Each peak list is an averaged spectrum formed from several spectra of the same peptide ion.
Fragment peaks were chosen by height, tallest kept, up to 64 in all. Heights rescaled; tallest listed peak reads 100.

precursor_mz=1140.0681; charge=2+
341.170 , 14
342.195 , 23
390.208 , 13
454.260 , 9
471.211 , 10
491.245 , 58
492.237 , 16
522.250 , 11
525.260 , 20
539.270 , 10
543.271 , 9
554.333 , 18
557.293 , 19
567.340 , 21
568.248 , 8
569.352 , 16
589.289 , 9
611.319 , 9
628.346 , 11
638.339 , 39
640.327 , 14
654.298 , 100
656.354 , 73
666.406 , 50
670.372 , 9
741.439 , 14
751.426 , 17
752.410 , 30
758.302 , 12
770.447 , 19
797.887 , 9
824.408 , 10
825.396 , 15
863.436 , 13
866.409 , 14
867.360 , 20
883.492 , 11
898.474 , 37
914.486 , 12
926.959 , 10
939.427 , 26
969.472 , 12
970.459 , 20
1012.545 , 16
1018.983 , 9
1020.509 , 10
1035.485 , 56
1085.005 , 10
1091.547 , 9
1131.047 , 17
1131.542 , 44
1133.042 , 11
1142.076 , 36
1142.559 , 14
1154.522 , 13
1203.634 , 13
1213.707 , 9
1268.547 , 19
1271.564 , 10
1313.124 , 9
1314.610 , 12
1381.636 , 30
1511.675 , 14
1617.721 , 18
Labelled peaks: 342.195 = b3, 491.245 = y4, 525.260 = b5-H2O, 543.271 = b5, 568.248 = y10-H2O++, 638.339 = b6-H2O, 654.298 = y5, 656.354 = b6, 751.426 = b7-H2O, 752.410 = b7-NH3, 824.408 = y7, 898.474 = b8, 939.427 = y8, 969.472 = y17++, 1018.983 = y18++, 1020.509 = y9-H2O, 1131.047 = parent-H2O++, 1131.542 = parent-NH3++, 1268.547 = y11, 1381.636 = y12
Sequence: ELVSNLLELDDVDAVYTDQK
Estimated probability: 99%
Not ruled out: none found
Modified residues: none
Elemental formula: C99H159N23O38
Explained intensity: 47%
Cleavages seen: 10 of 19

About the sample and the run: This sample is of Zea mays origin. The fragments were produced by CID.